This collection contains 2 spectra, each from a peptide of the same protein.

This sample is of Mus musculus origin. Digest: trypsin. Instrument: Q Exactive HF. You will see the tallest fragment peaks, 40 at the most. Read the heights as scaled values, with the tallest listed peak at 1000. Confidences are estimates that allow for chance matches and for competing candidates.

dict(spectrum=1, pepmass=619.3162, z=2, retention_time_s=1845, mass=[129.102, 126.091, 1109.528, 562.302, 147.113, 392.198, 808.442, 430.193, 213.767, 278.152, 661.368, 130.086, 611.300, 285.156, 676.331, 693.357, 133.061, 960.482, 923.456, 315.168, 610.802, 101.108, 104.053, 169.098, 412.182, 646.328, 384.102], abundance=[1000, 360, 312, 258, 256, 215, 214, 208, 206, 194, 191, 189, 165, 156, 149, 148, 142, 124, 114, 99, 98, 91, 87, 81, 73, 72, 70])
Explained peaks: 147.113 y(1), 278.152 y(2), 392.198 y(3), 562.302 y(4), 661.368 y(5), 808.442 y(6), 923.456 y(7), 1109.528 y(9), 315.168 b(3), 430.193 b(4), 676.331 b(6), 960.482 b(8), 129.102 y(1)-H2O, 130.086 y(1)-NH3, 169.098 b(2)-NH3, 412.182 b(4)-H2O, 101.108 a(1), 610.802 parent-NH3^2, 285.156 K[Acetyl]N internal, 104.053 M immonium, 126.091 K(ac)-NH3 immonium
Best candidate: KGEDFVK[Acetyl]NMK
Est. probability: 99%
Also possible: none

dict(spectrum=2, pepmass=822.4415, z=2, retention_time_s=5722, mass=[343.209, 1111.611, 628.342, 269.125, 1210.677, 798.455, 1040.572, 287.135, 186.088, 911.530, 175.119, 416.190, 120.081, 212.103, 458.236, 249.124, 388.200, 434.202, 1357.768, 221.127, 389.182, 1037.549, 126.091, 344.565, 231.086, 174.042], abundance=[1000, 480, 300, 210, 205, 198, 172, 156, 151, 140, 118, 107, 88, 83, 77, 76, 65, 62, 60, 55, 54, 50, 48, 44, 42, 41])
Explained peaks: 175.119 y(1), 343.209 y(3), 458.236 y(4), 628.342 y(6), 798.455 y(7), 911.530 y(8), 1040.572 y(9), 1111.611 y(10), 1210.677 y(11), 186.088 b(2), 287.135 b(3), 434.202 b(4), 269.125 b(3)-H2O, 416.190 b(4)-H2O, 221.127 TF-CO internal, 249.124 TF internal, 120.081 F immonium, 126.091 K(ac)-NH3 immonium
Best candidate: ANTFVAELK[Acetyl]GLDPAR
Est. probability: 99%
Also possible: none

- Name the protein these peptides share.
  Malate dehydrogenase, mitochondrial (Mdh2, P08249).

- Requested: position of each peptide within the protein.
  ANTFVAELKGLDPAR (177-191), KGEDFVKNMK (329-338).

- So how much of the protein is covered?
  The sequence coverage is 25 of 338 residues, equal to 7%.